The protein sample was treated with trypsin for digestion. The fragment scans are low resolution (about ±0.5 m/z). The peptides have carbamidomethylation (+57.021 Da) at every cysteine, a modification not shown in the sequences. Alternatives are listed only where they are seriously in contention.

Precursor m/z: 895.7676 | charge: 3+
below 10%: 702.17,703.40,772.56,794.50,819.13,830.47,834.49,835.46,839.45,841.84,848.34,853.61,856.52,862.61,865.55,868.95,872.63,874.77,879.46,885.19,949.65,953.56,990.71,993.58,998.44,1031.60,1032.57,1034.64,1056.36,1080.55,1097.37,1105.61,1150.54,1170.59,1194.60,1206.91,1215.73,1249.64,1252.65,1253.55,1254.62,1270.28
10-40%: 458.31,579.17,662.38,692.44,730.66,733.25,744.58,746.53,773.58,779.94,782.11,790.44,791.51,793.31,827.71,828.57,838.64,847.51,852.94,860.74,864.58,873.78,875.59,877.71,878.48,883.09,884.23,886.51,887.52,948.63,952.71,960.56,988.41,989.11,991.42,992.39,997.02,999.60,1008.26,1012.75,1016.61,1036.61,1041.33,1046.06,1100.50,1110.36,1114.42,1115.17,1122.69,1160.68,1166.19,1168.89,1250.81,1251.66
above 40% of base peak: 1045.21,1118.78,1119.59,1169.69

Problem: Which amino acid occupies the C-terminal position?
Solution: Arginine, written R.

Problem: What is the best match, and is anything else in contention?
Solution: GAGYTFGQDISETFNHSNALTLVSR
Probability: 0.99
Could also be: n/a

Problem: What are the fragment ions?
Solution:
  960.56 y9
  730.66 y13 2+
  838.64 y15 2+
  952.71 y17 2+
  1016.61 y18 2+
  1045.21 y19 2+
  1118.78 y20 2+
  1168.89 y21 2+
  1250.81 y22 2+
  999.60 b19 2+
  990.71 b19-H2O 2+
  1080.55 y10-NH3 or b11-NH3

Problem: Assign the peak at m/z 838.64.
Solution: The peak at m/z 838.64 belongs to y15 2+, i.e. the last 15 residues (SETFNHSNALTLVSR), charge 2+.

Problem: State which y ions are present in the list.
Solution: y9, y13, y15, y17, y18, y19, y20, y21 and y22.

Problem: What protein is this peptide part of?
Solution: Serine/threonine-protein phosphatase (A0A8W8MRP1), residues 219 to 243 (other genes whose proteins hold it: 3).

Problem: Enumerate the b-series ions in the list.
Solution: b19.